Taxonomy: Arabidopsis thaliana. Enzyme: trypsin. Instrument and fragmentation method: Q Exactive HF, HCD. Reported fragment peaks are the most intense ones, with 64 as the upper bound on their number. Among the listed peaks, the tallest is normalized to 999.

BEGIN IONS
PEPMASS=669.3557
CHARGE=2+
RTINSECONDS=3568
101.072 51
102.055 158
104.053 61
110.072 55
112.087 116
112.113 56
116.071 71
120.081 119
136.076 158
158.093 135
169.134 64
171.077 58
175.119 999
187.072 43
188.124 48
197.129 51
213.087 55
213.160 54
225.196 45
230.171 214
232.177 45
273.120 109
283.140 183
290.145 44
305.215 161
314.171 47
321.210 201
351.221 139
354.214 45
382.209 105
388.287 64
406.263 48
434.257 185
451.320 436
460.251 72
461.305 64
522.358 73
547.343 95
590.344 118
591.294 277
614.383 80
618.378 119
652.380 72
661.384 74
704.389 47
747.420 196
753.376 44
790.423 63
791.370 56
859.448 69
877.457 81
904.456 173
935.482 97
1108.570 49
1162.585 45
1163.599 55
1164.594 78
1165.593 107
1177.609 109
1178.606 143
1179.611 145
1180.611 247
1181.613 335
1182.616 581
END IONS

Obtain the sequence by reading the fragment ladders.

Precursor record: m/z 669.3557 | charge 2+ | neutral mass 1336.697 Da.

Reading the y ions from the C-terminus, with water plus a proton (19.018) as the start:
y1 175.119: +156.101 = R
y2 290.145: +115.026 = D
y4 460.251: +170.106 = a gap that could be A + V, or G + L/I
y5 591.294: +131.043 = M
y7 791.370: +200.076 = a gap that could be A + E
y8 904.456: +113.086 = L/I
From the last y ion to the whole peptide (MH+): 433.25 = E with the terminal +304.21

b ladder as read from the N-terminus, with a proton (1.007) as the base:
b1 434.257: +433.250 = E with the terminal +304.21
b2 547.343: +113.086 = L/I
b3 618.378: +71.035 = A
b4 747.420: +129.042 = E
b6 935.482: +188.062 = a gap that could be G + M, or S + T
b8 1163.599: +228.117 = a gap that could be D + L/I, or E + V
Step from the last b ion to MH+ less water: 156.09 = R

From b 935.482, y 460.251 and the neutral mass: 57.02 = G
From b 935.482, y 290.145 and the neutral mass: 113.08 = L/I

For the matched peptide, [TMTpro]-ELAEMGLDR, the calculated mass is 1336.698 Da. The ladders do not distinguish L from I.

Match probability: 0.99
Fragment matches: E immonium (102.055), M immonium (104.053), R-NH3 immonium (112.087), y1-NH3 (158.093), y1 (175.119), y2-NH3 (273.120), y2 (290.145), whole tag (305.215), internal-LAE (314.171), a1 (406.263), b1 (434.257), y4 (460.251), b2 (547.343), y5 (591.294), b3 (618.378), b4 (747.420), y7 (791.370), y8 (904.456), b6 (935.482), b8 (1163.599), b8 13C (1164.594), b8 13C2 (1165.593)
Probably mixed in: [TMTpro]-GVEAESIEEM[Oxidation]YK[TMTpro], 3+, precursor 670.35. Ions: y1 (451.320), b2 (461.305), b3 (590.344), y2 (614.383), b4 (661.384), b5 (790.423), b6 (877.457)